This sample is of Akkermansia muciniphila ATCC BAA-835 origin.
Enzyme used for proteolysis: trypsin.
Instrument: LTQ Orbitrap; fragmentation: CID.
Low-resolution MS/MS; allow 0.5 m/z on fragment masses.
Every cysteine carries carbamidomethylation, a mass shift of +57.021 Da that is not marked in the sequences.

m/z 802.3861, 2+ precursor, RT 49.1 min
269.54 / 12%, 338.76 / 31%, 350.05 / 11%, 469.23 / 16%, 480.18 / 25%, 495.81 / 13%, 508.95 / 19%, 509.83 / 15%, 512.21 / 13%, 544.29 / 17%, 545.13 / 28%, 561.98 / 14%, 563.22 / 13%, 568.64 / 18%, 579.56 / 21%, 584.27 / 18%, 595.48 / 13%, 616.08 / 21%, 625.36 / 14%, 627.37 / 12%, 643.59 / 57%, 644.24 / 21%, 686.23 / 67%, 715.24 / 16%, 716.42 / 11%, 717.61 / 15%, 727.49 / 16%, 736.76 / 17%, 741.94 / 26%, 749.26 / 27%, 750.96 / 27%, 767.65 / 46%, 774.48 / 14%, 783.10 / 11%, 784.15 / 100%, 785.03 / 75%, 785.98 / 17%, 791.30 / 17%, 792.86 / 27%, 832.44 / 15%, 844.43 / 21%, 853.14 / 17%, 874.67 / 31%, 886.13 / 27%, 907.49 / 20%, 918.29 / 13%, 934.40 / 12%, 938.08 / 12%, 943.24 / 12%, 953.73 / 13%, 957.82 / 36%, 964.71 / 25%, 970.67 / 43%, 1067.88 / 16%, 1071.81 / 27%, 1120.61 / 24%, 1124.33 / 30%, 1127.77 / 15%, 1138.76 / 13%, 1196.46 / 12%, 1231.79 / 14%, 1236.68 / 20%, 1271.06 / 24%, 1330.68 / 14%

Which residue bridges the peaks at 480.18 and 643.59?
Between the peaks lies a gap of 163.41, matching tyrosine (Y), for which the residue mass is 163.06.

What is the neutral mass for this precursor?
The value is 1602.758 Da, the product of (m/z − 1.00728) and 2.

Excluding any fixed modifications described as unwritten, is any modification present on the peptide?
No, there is none to report.

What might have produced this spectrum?
1. TMCGLADLVYFSAR (secure, 99%)

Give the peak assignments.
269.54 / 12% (unknown), 338.76 / 31% (unknown), 350.05 / 11% (unknown), 469.23 / 16% (unknown), 480.18 / 25% (y4), 495.81 / 13% (unknown), 508.95 / 19% (unknown), 509.83 / 15% (unknown), 512.21 / 13% (unknown), 544.29 / 17% (unknown), 545.13 / 28% (b5-H2O), 561.98 / 14% (unknown), 563.22 / 13% (unknown), 568.64 / 18% (unknown), 579.56 / 21% (unknown), 584.27 / 18% (unknown), 595.48 / 13% (unknown), 616.08 / 21% (b6-H2O), 625.36 / 14% (unknown), 627.37 / 12% (unknown), 643.59 / 57% (y5), 644.24 / 21% (unknown), 686.23 / 67% (y12^2+), 715.24 / 16% (unknown), 716.42 / 11% (unknown), 717.61 / 15% (unknown), 727.49 / 16% (unknown), 736.76 / 17% (unknown), 741.94 / 26% (unknown), 749.26 / 27% (b7), 750.96 / 27% (unknown), 767.65 / 46% (unknown), 774.48 / 14% (unknown), 783.10 / 11% (unknown), 784.15 / 100% (unknown), 785.03 / 75% (unknown), 785.98 / 17% (unknown), 791.30 / 17% (unknown), 792.86 / 27% (unknown), 832.44 / 15% (unknown), 844.43 / 21% (b8-H2O), 853.14 / 17% (unknown), 874.67 / 31% (unknown), 886.13 / 27% (unknown), 907.49 / 20% (unknown), 918.29 / 13% (unknown), 934.40 / 12% (unknown), 938.08 / 12% (unknown), 943.24 / 12% (b9-H2O), 953.73 / 13% (unknown), 957.82 / 36% (unknown), 964.71 / 25% (unknown), 970.67 / 43% (y8), 1067.88 / 16% (unknown), 1071.81 / 27% (unknown), 1120.61 / 24% (unknown), 1124.33 / 30% (b10), 1127.77 / 15% (unknown), 1138.76 / 13% (unknown), 1196.46 / 12% (unknown), 1231.79 / 14% (unknown), 1236.68 / 20% (unknown), 1271.06 / 24% (unknown), 1330.68 / 14% (unknown)